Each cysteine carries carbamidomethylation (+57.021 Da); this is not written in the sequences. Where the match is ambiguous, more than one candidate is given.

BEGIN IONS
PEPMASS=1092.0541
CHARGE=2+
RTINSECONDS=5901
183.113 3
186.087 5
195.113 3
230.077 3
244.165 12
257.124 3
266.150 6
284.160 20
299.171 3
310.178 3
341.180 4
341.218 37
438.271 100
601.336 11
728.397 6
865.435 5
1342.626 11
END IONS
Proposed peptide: LSTLGQQINYEAYTYPPPK
ID confidence: 0.90
Monoisotopic mass: 2182.0946 Da
Backbone bonds with an ion: 7 of 18
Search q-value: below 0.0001
Neutral mass: 2182.094 Da
Assigned peaks: 244.165 y2, 341.218 y3, 438.271 y4, 601.336 y5, 865.435 y7, 1342.626 y11, 728.397 b7, 183.113 b2-H2O, 284.160 b3-H2O, 186.087 GQ internal, 195.113 PP internal, 257.124 QQ internal, 299.171 LGQ internal

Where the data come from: Species sampled: Glycine max. Experimental condition: material: leaf; setting: growth chamber, vermiculite; time: 28 days after planting. Digestion of the proteins employed trypsin. What were the spectra measured on? Q Exactive HF.